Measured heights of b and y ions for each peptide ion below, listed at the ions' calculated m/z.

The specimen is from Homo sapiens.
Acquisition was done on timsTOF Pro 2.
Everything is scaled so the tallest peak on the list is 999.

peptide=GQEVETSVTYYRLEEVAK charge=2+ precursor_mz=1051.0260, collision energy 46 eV
315.130 999 b3
414.198 378 b4
446.261 613 y4
644.289 764 b6
688.388 596 y6
731.321 562 b7
1007.552 621 y8
1170.615 160 y9
1257.563 630 b11
1271.663 84 y10
1370.731 411 y11

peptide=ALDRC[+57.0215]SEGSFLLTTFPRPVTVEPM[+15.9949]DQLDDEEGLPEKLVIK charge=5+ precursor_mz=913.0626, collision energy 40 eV
359.265 425 y3
472.349 420 y4
488.711 466 b9^2
562.245 565 b10^2
618.788 416 b11^2
675.330 118 b12^2
685.382 538 y12^2
703.319 393 b6
725.853 398 b13^2
776.377 199 b14^2
799.438 796 y14^2
826.540 244 y7
832.362 610 b7
849.911 298 b15^2
863.467 416 y15^2
889.383 344 b8
898.438 633 b16^2
920.981 628 y16^2
976.415 335 b9
994.498 398 y17^2
996.645 235 y9
1043.025 999 y18^2
1107.546 560 y19^2
1123.484 303 b10
1125.073 457 b20^2
1174.607 298 b21^2
1207.604 325 y21^2
1236.568 154 b11
1239.128 194 b22^2
1596.771 240 b28^2

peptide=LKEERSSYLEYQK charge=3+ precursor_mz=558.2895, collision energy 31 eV
275.171 229 y2
340.684 300 y5^2
371.229 173 b3
438.235 236 y3
497.254 438 b8^2
553.796 404 b9^2
567.277 175 y4
587.299 122 y9^2
618.317 332 b10^2
651.820 295 y10^2
680.361 138 y5
699.849 327 b11^2
716.341 999 y11^2
743.405 186 b6
763.878 298 b12^2
780.389 779 y12^2
843.425 236 y6
993.500 165 b8
1017.489 189 y8
1235.627 101 b10

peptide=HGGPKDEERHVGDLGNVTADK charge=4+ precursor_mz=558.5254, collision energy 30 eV
434.225 435 y4
533.293 739 y5
572.268 999 b10^2
592.284 225 b6
647.336 480 y6
704.357 325 y7
707.827 849 b13^2
764.369 280 b14^2
849.901 595 b16^2
989.490 420 y10
990.493 325 y18^2

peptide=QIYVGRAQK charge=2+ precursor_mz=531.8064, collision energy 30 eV
242.150 301 b2
559.331 814 y5
658.399 436 y6
821.463 999 y7
916.500 247 b8
934.547 104 y8

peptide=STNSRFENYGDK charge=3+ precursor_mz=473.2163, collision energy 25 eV
319.161 498 y3
482.225 340 y4
514.743 297 y8^2
546.263 226 b5
558.259 237 y9^2
596.267 215 y5
615.281 999 y10^2
665.805 430 y11^2
822.374 193 b7

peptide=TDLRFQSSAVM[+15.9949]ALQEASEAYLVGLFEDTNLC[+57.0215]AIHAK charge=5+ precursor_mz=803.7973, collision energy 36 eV
468.233 999 b8^2
468.293 455 y4
486.267 329 b4
553.285 569 b10^2
571.785 619 y10^2
626.803 885 b11^2
633.336 544 b5
662.322 449 b12^2
699.361 322 y6
709.840 645 y12^2
718.864 734 b13^2
761.394 519 b6
766.382 664 y13^2
794.893 828 y14^2
812.445 285 y7
844.427 670 y15^2
847.414 57 b15^2
848.426 500 b7
882.933 746 b16^2
900.969 619 y16^2
982.501 480 y17^2
990.970 759 b18^2
1006.495 923 b9
1027.535 474 y9
1105.564 297 b10
1161.575 430 y21^2
1271.605 310 y11
1323.636 240 b12
1418.673 341 y12

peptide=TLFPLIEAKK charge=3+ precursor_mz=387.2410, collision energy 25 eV
275.208 359 y2
346.245 389 y3
399.758 515 y7^2
459.260 251 b4
473.292 536 y8^2
475.287 307 y4
572.344 415 b5
588.372 999 y5
701.456 973 y6
798.508 255 y7
945.577 272 y8

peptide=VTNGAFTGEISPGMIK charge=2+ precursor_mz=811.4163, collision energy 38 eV
545.312 849 y5
632.344 674 y6
745.428 383 y7
874.470 999 y8
931.492 891 y9
1032.539 899 y10
1179.608 591 y11
1250.645 666 y12
1307.666 483 y13

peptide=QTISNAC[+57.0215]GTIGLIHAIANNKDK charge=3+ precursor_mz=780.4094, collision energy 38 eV
230.114 392 b2
343.198 258 b3
390.235 301 y3
430.230 323 b4
504.278 448 y4
505.773 676 y9^2
544.273 289 b5
562.315 667 y10^2
615.310 375 b6
618.321 357 y5
618.857 577 y11^2
647.367 478 y12^2
689.358 323 y6
703.909 250 y13^2
733.875 465 b14^2
769.393 512 b15^2
782.944 999 y15^2
802.442 310 y7
862.959 810 y16^2
873.479 336 y8
898.478 491 y17^2
955.499 573 y18^2
999.015 400 y19^2
1010.538 108 y9
1055.557 362 y20^2
1097.058 297 b21^2
1103.515 103 b11
1106.081 336 y21^2
1123.622 370 y10
1293.727 289 y12

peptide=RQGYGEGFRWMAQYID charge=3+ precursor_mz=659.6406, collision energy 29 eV
247.129 337 y2
410.192 198 y3
505.252 150 b4
526.257 305 b9^2
538.251 129 y4
562.273 205 b5
684.817 256 b11^2
720.336 286 b12^2
784.365 572 b13^2
865.896 999 b14^2
922.438 251 b15^2

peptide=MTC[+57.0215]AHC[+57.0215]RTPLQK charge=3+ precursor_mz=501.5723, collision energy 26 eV
275.171 397 y2
371.732 562 y6^2
393.126 645 b3
485.308 594 y4
509.704 610 b8^2
520.277 665 y8^2
555.795 999 y9^2
586.356 433 y5
614.773 433 b10^2
635.811 590 y10^2
678.802 680 b11^2
686.335 484 y11^2
902.488 358 y7
1039.547 299 y8
1110.584 205 y9
1228.538 216 b10

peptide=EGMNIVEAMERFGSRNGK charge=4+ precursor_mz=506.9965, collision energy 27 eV
432.155 14 b4
461.254 300 y8^2
525.776 220 y9^2
591.296 282 y10^2
618.332 129 y6
626.814 528 y11^2
691.336 999 y12^2
740.870 673 y13^2
797.412 136 y14^2
844.387 72 b8

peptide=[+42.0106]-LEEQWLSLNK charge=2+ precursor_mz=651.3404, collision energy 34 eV
261.156 999 y2
374.240 696 y3
542.246 394 b4
760.435 696 y6
928.441 145 b7
1017.536 176 y8
1041.525 757 b8
1155.568 400 b9